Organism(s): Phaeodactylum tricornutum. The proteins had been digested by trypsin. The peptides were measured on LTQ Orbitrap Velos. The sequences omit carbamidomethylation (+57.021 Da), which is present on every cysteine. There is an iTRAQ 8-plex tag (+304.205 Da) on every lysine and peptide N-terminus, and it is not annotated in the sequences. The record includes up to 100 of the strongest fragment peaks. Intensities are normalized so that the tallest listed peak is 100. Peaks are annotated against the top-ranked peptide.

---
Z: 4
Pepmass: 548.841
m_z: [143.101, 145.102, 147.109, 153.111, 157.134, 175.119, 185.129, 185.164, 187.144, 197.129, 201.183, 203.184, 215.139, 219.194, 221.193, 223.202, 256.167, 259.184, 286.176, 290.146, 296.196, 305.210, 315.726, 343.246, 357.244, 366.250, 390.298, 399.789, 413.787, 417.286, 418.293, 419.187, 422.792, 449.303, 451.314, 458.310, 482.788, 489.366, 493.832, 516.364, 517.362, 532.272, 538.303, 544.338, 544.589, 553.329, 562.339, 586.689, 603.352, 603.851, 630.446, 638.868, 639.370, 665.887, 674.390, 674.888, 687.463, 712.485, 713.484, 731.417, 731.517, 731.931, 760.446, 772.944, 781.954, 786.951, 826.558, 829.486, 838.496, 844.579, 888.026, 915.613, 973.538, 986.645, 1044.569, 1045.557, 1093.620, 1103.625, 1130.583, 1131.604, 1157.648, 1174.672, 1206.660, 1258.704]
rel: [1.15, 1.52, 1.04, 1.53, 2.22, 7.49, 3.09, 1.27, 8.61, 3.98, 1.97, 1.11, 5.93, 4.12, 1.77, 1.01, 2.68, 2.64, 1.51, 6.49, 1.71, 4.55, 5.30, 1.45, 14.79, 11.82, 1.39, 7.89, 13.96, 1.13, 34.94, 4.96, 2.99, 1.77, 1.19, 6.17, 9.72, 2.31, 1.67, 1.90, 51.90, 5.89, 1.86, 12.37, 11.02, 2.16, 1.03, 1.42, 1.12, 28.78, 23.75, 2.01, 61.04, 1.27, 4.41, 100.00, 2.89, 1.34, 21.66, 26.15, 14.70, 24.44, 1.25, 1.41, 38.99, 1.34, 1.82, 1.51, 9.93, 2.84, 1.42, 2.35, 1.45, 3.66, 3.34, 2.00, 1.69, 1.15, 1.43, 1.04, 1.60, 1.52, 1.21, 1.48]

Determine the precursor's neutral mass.
The neutral mass is 2191.335 Da, from (m/z − 1.00728) × 4.

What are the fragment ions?
175.119 → y1 +R
290.146 → y2 +D
419.187 → y3 +E
532.272 → y4 +L
482.788 → y5(2+) +K
1093.620 → y6 +E
603.851 → y7(2+) +L
639.370 → y8(2+) +A
674.888 → y9(2+) +A
781.954 → y11(2+) +TL
838.496 → y12(2+) +L
888.026 → y13(2+) +V
418.293 → b1 +L
517.362 → b2 +V
630.446 → b3 +L
844.579 → b5 +TL
915.613 → b6 +A
986.645 → b7 +A
538.303 → y6-H2O(2+)
665.887 → y9-H2O(2+)
772.944 → y11-H2O(2+)
829.486 → y12-H2O(2+)
713.484 → b4-H2O
826.558 → b5-H2O
390.298 → a1
489.366 → a2
544.338 → p-H2O(4+)
544.589 → p-NH3(4+)
157.134 → int LA-CO
185.129 → int LA
187.144 → int LT-CO
197.129 → int LT-H2O
215.139 → int LT
256.167 → int LAA
286.176 → int TLA
305.210 → intact tag

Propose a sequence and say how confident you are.
LVLTLAALEKLEDR - very strong, 99%

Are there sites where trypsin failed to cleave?
1 found, after K10.

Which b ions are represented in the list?
b1, b2, b3, b5, b6 and b7.

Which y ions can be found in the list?
y1, y2, y3, y4, y5, y6, y7, y8, y9, y11, y12 and y13.